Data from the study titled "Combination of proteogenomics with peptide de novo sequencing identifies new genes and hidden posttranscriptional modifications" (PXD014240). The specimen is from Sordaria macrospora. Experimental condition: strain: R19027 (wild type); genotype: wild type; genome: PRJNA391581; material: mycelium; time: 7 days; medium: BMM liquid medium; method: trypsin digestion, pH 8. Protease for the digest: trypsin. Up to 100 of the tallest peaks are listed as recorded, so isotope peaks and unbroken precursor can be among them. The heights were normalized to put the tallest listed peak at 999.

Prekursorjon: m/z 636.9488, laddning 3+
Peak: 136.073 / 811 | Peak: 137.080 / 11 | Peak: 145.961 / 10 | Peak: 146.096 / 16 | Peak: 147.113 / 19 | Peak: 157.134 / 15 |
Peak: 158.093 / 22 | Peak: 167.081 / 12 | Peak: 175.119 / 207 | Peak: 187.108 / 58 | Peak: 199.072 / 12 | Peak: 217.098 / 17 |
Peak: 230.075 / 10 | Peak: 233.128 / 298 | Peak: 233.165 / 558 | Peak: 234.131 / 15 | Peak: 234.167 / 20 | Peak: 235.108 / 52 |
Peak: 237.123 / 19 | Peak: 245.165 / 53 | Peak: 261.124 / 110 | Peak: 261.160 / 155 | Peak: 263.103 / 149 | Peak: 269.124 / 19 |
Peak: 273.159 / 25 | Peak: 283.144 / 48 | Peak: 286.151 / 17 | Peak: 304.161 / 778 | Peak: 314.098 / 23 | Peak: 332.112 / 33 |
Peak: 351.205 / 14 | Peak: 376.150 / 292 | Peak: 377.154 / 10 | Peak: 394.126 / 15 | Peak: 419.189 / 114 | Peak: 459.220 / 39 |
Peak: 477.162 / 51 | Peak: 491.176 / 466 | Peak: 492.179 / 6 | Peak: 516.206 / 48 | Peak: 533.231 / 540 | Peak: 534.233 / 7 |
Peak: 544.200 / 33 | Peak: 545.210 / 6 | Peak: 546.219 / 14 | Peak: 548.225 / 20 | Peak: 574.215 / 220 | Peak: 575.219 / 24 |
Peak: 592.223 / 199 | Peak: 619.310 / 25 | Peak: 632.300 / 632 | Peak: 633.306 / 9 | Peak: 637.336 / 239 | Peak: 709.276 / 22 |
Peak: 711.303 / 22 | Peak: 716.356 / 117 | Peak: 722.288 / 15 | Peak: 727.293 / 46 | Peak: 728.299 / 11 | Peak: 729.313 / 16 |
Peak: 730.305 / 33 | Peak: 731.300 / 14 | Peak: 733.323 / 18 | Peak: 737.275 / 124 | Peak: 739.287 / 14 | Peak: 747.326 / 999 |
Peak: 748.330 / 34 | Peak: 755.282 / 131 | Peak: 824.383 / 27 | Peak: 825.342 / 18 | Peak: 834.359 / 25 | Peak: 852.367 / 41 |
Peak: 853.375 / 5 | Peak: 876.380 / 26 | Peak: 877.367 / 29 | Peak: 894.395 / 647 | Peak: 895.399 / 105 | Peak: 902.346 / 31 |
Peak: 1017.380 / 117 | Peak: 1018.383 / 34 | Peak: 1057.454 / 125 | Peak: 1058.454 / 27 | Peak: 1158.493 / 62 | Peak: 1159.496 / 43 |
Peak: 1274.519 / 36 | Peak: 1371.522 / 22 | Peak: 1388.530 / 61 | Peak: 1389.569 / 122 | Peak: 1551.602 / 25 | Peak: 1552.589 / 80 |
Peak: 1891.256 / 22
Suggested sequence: FLPYDDTYFDVNDER, probability 0.99
Backbone bonds with an ion: 9 of 14
Protein match: Glycogen debranching enzyme (SMACR_01428, A0A8S8ZXT7)
Residues: 1194-1208
Observed mass: 1907.825 Da
Residues whose order the peaks leave open: F1-L2, P3-T7
Annotation:
158.09 y(1)-NH3
175.12 y(1)
230.08 int ND
233.13 int PY-CO
233.17 a(2)
234.13 int PY-CO iso1
234.17 a(2) iso1
235.11 int FD-CO
261.12 int PY
261.16 b(2)
263.10 int FD
286.15 y(2)-H2O
304.16 y(2)
376.15 int PYD
377.15 int PYD iso1
394.13 int YDD
419.19 y(3)
491.18 int PYDD
492.18 int PYDD iso1
516.21 y(4)-NH3
533.23 y(4)
534.23 y(4) iso1
592.22 int PYDDT
632.30 y(5)
633.31 y(5) iso1
729.31 y(6)-H2O
730.31 y(6)-NH3
733.32 b(6)-H2O
747.33 y(6)
748.33 y(6) iso1
755.28 int PYDDTY
834.36 b(7)-H2O
876.38 y(7)-H2O
877.37 y(7)-NH3
894.40 y(7)
895.40 y(7) iso1
1057.45 y(8)
1058.45 y(8) iso1
1371.52 y(11)-NH3